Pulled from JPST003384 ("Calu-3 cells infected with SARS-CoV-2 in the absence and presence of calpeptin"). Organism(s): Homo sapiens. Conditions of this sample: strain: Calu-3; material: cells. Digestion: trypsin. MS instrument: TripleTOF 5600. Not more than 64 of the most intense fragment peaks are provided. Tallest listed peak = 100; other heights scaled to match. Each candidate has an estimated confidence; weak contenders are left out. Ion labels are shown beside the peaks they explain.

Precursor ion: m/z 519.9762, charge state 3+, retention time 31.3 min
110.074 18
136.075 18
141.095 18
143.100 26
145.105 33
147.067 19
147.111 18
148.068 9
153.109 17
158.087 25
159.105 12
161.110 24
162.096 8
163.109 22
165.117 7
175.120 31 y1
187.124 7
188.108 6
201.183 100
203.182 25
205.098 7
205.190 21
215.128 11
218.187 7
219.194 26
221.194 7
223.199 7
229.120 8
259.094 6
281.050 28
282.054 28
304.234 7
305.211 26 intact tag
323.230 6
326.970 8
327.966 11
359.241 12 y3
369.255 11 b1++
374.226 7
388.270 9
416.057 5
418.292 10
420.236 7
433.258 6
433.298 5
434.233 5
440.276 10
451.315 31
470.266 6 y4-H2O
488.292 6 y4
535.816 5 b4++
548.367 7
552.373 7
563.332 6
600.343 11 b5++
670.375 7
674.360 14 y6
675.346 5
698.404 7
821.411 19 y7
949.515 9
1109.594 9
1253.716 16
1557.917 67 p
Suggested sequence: (itraq8)-K(itraq8)FGEEIAR
Confidence: very likely
Other possibilities: none in contention
Chemical formula: C56[13C]14H116N18[15N]2O19
Precursor mass error: -4.4 ppm
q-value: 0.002
Source protein: Programmed cell death 6-interacting protein (PDCD6IP, Q8WUM4)
Taxon: Homo sapiens
Measured neutral mass: 1556.907 Da